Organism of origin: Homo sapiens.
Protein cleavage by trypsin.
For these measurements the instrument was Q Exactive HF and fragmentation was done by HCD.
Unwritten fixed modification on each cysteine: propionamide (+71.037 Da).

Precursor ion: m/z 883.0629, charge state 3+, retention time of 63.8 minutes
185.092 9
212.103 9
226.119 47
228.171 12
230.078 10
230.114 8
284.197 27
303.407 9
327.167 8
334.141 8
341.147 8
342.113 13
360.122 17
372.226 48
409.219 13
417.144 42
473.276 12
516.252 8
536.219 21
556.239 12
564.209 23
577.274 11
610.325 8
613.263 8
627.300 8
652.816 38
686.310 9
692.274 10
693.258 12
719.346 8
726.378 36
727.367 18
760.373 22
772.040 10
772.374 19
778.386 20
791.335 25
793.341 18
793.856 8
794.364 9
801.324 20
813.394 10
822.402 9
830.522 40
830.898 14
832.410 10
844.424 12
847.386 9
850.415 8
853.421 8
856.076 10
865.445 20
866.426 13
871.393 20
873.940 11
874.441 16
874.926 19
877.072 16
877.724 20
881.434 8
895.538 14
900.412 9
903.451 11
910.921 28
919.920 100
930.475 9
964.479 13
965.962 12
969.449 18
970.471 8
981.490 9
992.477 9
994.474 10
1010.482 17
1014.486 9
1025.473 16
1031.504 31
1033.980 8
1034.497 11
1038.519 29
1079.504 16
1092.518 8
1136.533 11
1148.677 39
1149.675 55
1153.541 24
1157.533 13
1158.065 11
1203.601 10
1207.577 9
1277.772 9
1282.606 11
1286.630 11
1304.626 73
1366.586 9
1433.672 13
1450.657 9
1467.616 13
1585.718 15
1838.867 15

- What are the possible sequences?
  QTM(ox)GFEVPGVSSEEN(deam)GHSFHTPQK, secure, 99%

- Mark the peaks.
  [(212.103, "b2-H2O"), (230.114, "b2"), (327.167, "int TPQ"), (334.141, "int GFE"), (360.122, "b3-NH3"), (372.226, "y3"), (417.144, "b4-NH3"), (473.276, "y4"), (564.209, "b5-NH3"), (577.274, "y10 2+"), (610.325, "y5"), (692.274, "b6-H2O"), (693.258, "b6-NH3"), (791.335, "b7-H2O"), (793.341, "y14 2+"), (844.424, "y7"), (871.393, "y16 2+"), (877.072, "p-H2O 3+"), (910.921, "y17-H2O 2+"), (919.920, "y17 2+"), (964.479, "y8-NH3"), (969.449, "y18 2+"), (981.490, "y8"), (1025.473, "y19-NH3 2+"), (1033.980, "y19 2+"), (1038.519, "y9"), (1136.533, "y10-NH3"), (1153.541, "y10"), (1282.606, "y11"), (1585.718, "y14"), (1838.867, "y17")]

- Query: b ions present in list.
  b2.